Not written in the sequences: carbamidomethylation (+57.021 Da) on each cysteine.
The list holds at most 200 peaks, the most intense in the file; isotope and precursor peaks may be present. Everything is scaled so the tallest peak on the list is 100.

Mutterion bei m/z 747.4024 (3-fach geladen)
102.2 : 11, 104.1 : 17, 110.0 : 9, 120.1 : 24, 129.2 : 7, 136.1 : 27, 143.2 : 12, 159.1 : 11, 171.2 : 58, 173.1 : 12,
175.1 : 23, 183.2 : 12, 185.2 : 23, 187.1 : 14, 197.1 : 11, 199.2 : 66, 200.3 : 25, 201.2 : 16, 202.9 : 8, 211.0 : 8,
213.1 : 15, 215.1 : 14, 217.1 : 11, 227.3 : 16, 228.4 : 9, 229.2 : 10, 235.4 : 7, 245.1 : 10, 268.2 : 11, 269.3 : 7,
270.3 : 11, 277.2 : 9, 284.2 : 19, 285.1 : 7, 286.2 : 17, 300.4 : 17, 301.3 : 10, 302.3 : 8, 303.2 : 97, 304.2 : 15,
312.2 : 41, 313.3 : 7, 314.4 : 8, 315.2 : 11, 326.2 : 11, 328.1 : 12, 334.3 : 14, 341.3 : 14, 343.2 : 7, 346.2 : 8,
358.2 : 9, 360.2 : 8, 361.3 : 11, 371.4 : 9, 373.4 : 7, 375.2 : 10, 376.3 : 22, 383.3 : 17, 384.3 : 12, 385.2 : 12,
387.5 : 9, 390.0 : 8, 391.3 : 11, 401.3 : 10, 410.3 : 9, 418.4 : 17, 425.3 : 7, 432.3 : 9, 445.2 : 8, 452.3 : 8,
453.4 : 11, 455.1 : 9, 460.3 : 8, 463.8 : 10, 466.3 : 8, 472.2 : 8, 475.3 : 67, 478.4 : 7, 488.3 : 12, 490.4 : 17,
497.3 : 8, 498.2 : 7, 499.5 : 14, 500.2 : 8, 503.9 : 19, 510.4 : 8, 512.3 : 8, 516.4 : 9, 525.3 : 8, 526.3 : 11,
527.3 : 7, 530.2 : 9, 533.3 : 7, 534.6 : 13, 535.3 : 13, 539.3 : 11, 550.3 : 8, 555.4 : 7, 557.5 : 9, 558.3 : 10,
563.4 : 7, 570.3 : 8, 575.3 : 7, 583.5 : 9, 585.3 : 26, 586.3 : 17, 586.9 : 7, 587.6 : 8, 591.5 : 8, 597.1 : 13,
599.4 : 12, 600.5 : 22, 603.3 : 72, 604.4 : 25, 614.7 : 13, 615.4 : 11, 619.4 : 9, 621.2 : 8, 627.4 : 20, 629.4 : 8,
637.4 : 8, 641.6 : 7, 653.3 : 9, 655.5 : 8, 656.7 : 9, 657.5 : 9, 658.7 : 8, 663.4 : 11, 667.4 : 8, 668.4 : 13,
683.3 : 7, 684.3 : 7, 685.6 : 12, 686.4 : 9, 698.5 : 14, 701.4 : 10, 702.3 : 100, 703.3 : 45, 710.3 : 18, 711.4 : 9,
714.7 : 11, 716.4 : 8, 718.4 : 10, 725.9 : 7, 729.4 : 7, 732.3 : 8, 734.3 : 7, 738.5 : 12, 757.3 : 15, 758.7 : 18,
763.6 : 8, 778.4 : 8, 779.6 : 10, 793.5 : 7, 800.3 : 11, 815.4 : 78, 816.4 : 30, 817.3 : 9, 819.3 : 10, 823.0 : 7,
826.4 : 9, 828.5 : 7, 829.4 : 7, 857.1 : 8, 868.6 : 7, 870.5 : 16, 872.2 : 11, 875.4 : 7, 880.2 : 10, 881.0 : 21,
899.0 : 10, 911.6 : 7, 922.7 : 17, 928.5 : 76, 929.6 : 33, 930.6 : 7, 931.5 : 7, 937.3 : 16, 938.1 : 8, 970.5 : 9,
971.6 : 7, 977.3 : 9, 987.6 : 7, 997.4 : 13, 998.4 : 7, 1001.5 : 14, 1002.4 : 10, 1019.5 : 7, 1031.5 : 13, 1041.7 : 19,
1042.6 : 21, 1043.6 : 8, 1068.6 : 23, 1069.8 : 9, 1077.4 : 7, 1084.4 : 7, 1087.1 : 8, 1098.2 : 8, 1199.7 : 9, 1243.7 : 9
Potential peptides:
* VVIATDEPTAAMLLLVQGDQR (very high)
Calculated monoisotopic mass: 2239.1882 Da
Precursor error: -1.3 ppm
Share of listed intensity explained: 35%
Cleavages seen: 14 of 20
Protein match: Putative major capsid protein (SPN3US_0075, G5DEG8)
Location: 601-621
Species: Salmonella phage
Precursor neutral mass: 2239.185 Da
Order taken from the database: T5-D6, E7-A10, G18-D19
Assignments: imm M at 104.1; a2 at 171.2; y1 at 175.1; b2 at 199.2; a3 at 284.2; y2 at 303.2; b3 at 312.2; b4 at 383.3; b5-H2O at 466.3; y4 at 475.3; b10^2+ at 499.5; y5-H2O at 585.3; y10^2+ at 586.9; b6 at 599.4; b12^2+ at 600.5; y5 at 603.3; y5 iso1 at 604.4; y6-H2O at 684.3; y6 at 702.3; y6 iso1 at 703.3; b7-H2O at 710.3; b7-H2O iso1 at 711.4; y7 at 815.4; y7 iso1 at 816.4; y8 at 928.5; b11 at 1068.6; y11 at 1243.7

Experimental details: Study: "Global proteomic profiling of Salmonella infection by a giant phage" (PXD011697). The biological source of the sample is Salmonella phage SPN3US. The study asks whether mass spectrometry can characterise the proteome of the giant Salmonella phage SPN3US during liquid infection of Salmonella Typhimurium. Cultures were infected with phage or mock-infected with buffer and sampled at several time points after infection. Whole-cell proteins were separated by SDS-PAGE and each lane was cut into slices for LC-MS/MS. Sample conditions: material: cells; medium: M9CA medium with glucose. The protease used was trypsin. Measured on Orbitrap Fusion Lumos. Expect fragment mass errors of up to 0.5 m/z.